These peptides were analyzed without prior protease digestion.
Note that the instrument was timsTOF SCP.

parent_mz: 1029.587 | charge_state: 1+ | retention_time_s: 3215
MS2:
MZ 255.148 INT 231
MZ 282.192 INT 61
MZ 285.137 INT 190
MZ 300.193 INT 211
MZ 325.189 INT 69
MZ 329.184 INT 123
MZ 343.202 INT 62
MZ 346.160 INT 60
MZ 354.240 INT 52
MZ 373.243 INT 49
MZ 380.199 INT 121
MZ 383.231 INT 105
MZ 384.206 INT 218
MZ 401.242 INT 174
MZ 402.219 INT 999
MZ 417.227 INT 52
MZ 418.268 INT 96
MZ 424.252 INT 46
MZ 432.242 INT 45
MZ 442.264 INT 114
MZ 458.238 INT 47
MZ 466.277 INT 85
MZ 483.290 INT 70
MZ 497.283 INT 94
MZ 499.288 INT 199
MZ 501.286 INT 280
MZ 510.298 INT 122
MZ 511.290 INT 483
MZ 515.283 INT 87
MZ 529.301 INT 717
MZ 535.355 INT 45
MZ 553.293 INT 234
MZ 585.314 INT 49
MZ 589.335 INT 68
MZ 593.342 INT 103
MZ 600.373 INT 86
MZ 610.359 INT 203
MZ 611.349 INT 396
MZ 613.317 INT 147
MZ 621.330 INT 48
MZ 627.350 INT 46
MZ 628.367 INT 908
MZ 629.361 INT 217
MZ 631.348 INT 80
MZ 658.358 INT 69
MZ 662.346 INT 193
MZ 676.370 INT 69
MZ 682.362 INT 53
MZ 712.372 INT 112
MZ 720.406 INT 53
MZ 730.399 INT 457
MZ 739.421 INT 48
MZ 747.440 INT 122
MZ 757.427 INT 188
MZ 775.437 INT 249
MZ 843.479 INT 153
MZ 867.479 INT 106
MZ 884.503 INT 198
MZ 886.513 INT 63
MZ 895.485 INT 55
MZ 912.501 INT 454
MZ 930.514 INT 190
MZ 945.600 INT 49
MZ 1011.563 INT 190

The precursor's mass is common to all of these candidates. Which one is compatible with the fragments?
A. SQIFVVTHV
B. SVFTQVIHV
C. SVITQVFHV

SVITQVFHV, labeled C.

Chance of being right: 99%
Ion assignments: 255.148 y2, 285.137 int(FH), 300.193 b3, 325.189 int(ITQ-H2O), 329.184 int(TQV), 343.202 int(ITQ), 373.243 a4, 383.231 b4-H2O, 384.206 y3-H2O, 401.242 b4, 402.219 y3, 442.264 int(VITQ), 501.286 y4, 511.290 b5-H2O, 529.301 b5, 600.373 a6, 610.359 b6-H2O, 611.349 b6-NH3, 628.367 b6, 629.361 b6 13C, 712.372 y6-H2O, 730.399 y6, 747.440 a7, 757.427 b7-H2O, 775.437 b7, 843.479 y7, 884.503 a8, 895.485 b8-NH3, 912.501 b8, 1011.563 precursor-H2O